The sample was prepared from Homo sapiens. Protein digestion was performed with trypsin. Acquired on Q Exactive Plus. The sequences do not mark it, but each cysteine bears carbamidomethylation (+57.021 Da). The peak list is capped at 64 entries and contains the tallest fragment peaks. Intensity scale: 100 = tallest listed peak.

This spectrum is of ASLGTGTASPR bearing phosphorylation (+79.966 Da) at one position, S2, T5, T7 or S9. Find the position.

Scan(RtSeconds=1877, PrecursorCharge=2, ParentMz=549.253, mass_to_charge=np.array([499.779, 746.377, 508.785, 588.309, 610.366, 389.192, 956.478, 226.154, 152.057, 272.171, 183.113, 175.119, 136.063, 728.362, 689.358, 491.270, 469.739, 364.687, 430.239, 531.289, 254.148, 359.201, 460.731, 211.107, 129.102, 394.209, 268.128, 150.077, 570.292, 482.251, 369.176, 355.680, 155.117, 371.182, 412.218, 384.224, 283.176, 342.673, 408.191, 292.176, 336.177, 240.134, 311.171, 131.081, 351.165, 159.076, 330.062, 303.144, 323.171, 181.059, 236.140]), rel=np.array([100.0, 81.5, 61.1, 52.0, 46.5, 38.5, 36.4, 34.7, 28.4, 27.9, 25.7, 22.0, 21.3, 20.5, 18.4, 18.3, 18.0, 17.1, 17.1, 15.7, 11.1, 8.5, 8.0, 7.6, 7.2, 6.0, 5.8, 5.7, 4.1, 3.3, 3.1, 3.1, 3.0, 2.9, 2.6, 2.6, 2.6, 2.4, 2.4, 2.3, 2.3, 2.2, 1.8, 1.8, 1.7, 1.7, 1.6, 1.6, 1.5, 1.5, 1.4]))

y(7) at 689.358 and y(8) at 746.377 can be matched with the modification on S2, but not with it on T5. Evidence: y(6) at 588.309, y(7) at 689.358 and y(8) at 746.377. Fits S2. Does not fit T7. S2, not S9, is consistent with y(4) at 430.239, y(7) at 689.358 and y(8) at 746.377. The site turns out to be S2: AS(ph)LGTGTASPR.

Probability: 99%
Assignments: y(8) 746.38, y(6) 588.31, y(2) 272.17, y(1) 175.12, b(9)-H3PO4 728.36, y(7) 689.36, y(8)-H2O^2 364.69, y(4) 430.24, y(5) 531.29, b(3)-H3PO4 254.15, y(3) 359.20, b(7)-H3PO4 570.29, b(5)-H3PO4 412.22, y(7)-H2O^2 336.18, b(4)-H3PO4 311.17